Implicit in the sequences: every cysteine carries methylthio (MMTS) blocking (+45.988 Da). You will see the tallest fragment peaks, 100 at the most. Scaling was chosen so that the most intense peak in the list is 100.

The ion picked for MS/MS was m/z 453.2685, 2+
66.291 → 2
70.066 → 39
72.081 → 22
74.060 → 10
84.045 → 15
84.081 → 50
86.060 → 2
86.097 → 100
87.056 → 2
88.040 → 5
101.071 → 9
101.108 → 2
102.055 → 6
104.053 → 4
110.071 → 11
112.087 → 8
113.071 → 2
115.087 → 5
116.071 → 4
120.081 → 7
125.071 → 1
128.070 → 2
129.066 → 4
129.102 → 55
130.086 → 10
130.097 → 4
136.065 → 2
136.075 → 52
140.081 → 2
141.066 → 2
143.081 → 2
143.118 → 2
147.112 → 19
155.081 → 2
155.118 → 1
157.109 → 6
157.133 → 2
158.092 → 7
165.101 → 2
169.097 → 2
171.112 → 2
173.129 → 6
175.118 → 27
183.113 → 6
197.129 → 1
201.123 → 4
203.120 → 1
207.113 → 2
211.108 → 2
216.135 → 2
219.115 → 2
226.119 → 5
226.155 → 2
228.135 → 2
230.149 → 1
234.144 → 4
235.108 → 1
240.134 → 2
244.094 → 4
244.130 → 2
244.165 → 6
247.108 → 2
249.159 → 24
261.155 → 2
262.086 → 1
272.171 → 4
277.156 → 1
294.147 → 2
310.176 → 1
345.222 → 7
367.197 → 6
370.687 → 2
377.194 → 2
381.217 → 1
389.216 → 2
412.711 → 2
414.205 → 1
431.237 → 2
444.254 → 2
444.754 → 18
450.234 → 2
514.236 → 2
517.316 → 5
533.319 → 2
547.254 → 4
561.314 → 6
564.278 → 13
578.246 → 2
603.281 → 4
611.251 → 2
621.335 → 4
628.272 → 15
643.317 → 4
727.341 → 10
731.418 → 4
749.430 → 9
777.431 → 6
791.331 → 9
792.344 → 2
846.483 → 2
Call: RKFELGR [fairly confident, 90%]
Modified residues: none; Precursor mass error: -2.0 ppm; Explained intensity: 36%; Cleavages seen: 4 of 6; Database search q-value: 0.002; From protein: Small ribosomal subunit protein eS8A (RPS8A, P0CX39); Position in protein: 25-31; Species: Saccharomyces cerevisiae; Order not shown by the fragments: F3-E4, L5-G6
Explained peaks: 84.045 [immonium E-H2O] | 84.081 [immonium K-NH3] | 86.097 [immonium L/I] | 101.108 [immonium K] | 102.055 [immonium E] | 112.087 [immonium R-NH3] | 120.081 [immonium F] | 157.109 [y_1-H2O] | 158.092 [y_1-NH3] | 175.118 [y_1] | 345.222 [y_3] | 444.754 [parent-NH3^2] | 533.319 [a_4] | 561.314 [b_4] | 621.335 [y_5] | 731.418 [b_6] | 749.430 [y_6]

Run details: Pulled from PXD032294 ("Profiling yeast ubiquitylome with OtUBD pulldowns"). The sample derives from Saccharomyces cerevisiae. Sample conditions: material: whole cell lysate, affinity pulldown eluate; medium: YPD; time: mid-exponential phase. Digest: trypsin. Tandem mass spectra were obtained on Q Exactive.